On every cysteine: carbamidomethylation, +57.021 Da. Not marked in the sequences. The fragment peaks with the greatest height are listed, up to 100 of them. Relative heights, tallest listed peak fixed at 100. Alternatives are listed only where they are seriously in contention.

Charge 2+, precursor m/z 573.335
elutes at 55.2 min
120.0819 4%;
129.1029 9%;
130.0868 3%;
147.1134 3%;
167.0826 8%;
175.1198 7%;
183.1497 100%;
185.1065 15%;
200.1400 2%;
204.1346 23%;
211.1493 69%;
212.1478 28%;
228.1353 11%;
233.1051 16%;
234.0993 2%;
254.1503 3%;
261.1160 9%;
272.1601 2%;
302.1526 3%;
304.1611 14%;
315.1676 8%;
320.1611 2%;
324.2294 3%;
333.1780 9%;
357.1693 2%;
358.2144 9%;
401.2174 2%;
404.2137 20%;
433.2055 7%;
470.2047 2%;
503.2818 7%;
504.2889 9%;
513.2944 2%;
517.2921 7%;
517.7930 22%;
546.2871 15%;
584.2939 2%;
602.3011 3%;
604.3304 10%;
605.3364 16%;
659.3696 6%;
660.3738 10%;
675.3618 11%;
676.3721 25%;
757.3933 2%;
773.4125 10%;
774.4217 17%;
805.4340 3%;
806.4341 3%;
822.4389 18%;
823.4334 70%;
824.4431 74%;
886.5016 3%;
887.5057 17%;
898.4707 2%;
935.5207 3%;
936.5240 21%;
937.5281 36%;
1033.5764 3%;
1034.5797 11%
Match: LPIFATVAEGK (0.99)
Calculated monoisotopic mass: 1144.6492 Da | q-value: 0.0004 | From protein: Succinate--CoA ligase [ADP-forming] subunit alpha (sucD, Q57AX3) | Protein positions: 57-67 | Protein's organism: Brucella abortus | Observed mass: 1144.655 Da
Peak annotations: F immonium = 120.0819; y1-H2O = 129.1029; y1-NH3 = 130.0868; y1 = 147.1134; a2 = 183.1497; y2 = 204.1346; int. ATV-H2O = 254.1503; int. ATV = 272.1601; int. FAT-H2O = 302.1526; y3-H2O = 315.1676; int. FAT = 320.1611; b3 = 324.2294; y3 = 333.1780; int. PIF = 358.2144; y4 = 404.2137; y5 = 503.2818; y6 = 604.3304; y7 = 675.3618; y8 = 822.4389; y9 = 935.5207

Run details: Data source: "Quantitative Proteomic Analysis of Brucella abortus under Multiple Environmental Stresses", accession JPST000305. Taxonomy: Brucella abortus. Experimental condition: strain: 104-M; material: cells. Enzyme: trypsin. Instrument for these spectra: Q Exactive.